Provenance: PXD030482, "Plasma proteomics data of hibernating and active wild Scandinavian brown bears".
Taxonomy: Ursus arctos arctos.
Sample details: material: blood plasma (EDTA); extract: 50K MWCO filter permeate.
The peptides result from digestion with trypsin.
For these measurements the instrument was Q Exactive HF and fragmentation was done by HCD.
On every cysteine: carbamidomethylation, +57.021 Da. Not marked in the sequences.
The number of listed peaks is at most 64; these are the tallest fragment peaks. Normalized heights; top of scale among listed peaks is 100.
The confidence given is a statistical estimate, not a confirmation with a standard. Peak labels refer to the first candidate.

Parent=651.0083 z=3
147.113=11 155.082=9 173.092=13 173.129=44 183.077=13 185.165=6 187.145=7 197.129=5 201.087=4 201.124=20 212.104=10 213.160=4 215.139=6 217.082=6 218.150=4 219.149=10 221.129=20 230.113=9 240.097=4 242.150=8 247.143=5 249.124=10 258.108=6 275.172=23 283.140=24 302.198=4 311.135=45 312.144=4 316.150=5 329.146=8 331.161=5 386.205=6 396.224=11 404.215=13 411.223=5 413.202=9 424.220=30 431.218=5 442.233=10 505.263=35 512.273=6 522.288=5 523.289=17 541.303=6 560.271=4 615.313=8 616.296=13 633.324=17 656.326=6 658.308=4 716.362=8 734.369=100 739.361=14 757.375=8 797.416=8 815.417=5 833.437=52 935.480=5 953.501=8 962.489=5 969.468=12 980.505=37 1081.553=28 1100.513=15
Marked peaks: 147.113 = y1, 173.092 = a2, 183.077 = b2-H2O, 185.165 = internal-LV-CO, 187.145 = internal-TL-CO, 197.129 = internal-TL-H2O, 201.087 = b2, 201.124 = y2-NH3, 213.160 = internal-LV, 215.139 = internal-TL, 217.082 = internal-DT, 218.150 = y2, 219.149 = internal-FV-CO, 221.129 = internal-TF-CO, 230.113 = a3, 240.097 = b3-H2O, 242.150 = internal-GAL, 247.143 = internal-FV, 249.124 = internal-TF, 258.108 = b3, 275.172 = y3, 311.135 = b4-H2O, 316.150 = internal-VDT, 329.146 = b4, 331.161 = internal-TQT, 386.205 = y4-H2O, 404.215 = y4, 424.220 = b5-H2O, 442.233 = b5, 505.263 = y5, 523.289 = b6-H2O, 541.303 = b6, 615.313 = y6-H2O, 616.296 = y6-NH3, 633.324 = y6, 656.326 = b7, 716.362 = y7-H2O, 734.369 = y7, 739.361 = b8-H2O, 757.375 = b8, 833.437 = y8, 953.501 = b10-H2O, 962.489 = y9-H2O, 980.505 = y9, 1081.553 = y10
Interpretation: EAGALVDTLTFVTQTEGAK (prob. 99%)
Molecular formula: C85H139N21O31; Cleavages seen: 17 of 18; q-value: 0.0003; Measured neutral mass: 1950.003 Da